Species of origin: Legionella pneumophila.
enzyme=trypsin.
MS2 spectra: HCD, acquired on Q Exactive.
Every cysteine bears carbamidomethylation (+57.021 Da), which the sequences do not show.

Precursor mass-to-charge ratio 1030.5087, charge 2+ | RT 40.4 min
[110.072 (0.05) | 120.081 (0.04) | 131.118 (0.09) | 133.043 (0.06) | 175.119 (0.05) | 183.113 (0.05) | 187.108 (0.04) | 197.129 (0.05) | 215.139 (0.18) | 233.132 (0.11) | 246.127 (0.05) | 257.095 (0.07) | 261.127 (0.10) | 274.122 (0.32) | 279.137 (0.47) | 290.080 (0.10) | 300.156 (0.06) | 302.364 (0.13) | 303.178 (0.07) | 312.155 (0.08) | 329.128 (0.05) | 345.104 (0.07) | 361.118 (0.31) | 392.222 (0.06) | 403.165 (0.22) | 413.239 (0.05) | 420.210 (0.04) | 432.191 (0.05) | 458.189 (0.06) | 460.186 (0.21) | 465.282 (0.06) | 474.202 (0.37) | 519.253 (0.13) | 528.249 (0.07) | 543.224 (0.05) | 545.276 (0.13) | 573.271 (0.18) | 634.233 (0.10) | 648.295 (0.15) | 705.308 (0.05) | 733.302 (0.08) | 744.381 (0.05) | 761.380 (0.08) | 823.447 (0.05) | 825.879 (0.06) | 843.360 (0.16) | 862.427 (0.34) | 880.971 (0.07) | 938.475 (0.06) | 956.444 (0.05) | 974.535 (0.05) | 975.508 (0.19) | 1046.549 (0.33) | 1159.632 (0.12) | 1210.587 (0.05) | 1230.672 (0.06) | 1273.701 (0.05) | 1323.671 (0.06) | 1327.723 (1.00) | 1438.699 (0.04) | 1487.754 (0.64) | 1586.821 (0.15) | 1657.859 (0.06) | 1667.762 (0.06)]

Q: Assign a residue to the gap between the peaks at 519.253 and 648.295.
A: The spacing of 129.042 matches glutamate (E), whose residue mass is 129.043.

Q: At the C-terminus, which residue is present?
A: Arginine (R).

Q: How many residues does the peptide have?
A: Residue count: 18.

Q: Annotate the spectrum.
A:
- 1327.723: y12
- 1487.754: y13
- 474.202: b4
- 862.427: y7
- 1046.549: y9
- 274.122: b2
- 361.118: int. CEA
- 403.165: b3
- 460.186: int. CEAV
- 975.508: y8
- 573.271: b5
- 215.139: int. IT
- 648.295: y5
- 1586.821: y14
- 545.276: a5
- 519.253: y4
- 1159.632: y10
- 290.080: int. CE
- 733.302: b6
- 761.380: y6
- 303.178: y2
- 300.156: int. EAV
- 1657.859: y15
- 1230.672: y11
- 133.043: Imm-C(cam)
- 329.128: int. CPA
- 246.127: a2
- 175.119: y1
- 197.129: int. IT-H2O
- 705.308: a6
- 744.381: y13^2

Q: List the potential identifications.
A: LCEAVCPALAITIESEQR
Assignment confidence: very strong